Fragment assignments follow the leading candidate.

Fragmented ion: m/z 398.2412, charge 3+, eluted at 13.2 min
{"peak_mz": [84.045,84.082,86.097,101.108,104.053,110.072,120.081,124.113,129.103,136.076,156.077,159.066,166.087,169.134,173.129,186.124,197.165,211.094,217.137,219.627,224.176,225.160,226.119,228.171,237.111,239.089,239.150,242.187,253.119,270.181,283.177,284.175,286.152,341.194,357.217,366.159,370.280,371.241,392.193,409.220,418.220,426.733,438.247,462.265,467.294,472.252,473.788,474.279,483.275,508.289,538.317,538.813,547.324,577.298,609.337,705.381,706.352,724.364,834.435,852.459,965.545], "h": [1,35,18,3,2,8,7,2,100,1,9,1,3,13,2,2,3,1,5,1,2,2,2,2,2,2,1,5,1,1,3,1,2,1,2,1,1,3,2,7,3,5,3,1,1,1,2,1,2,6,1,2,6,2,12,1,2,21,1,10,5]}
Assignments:
- imm K-NH3, 84.082
- imm L/I, 86.097
- imm K, 101.108
- imm F, 120.081
- y1, 166.087
- b2, 228.171
- y2, 253.119
- internal LKD, 357.217
- internal KLK, 370.280
- y3-NH3, 392.193
- y3, 409.220
- y7-NH3++, 418.220
- y7++, 426.733
- internal DTVR, 472.252
- y8++, 483.275
- y4, 508.289
- y9-H2O++, 538.317
- y9-NH3++, 538.813
- y9++, 547.324
- y5, 609.337
- y6-H2O, 706.352
- y6, 724.364
- y7, 852.459
- y8, 965.545
Top candidate: VKLKDTVRSF
Probability correct: 99%
Lower-ranked matches: none found
Modified residues: none; Calculated mass: 1191.6976 Da; Mass error: +3.5 ppm; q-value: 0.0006; From protein: ATP synthase subunit beta (atpD, A0A0K2G7Z8); Location: 435-444; Organism: Nitrospira moscoviensis; Order not shown by the fragments: none

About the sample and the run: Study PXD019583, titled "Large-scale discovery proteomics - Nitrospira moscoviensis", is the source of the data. organism=Nitrospira moscoviensis. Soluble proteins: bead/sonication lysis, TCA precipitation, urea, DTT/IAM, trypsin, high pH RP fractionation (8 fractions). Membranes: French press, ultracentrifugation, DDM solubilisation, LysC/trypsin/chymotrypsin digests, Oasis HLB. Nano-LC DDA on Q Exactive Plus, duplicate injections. Experimental condition: strain: M-1; genome: NZ_CP011801.1; material: cells; medium: NOB mineral salts medium with nitrite; setting: membrane bioreactor, steady state; extract: membrane protein fraction (DDM solubilised). Proteins were digested with chymotrypsin.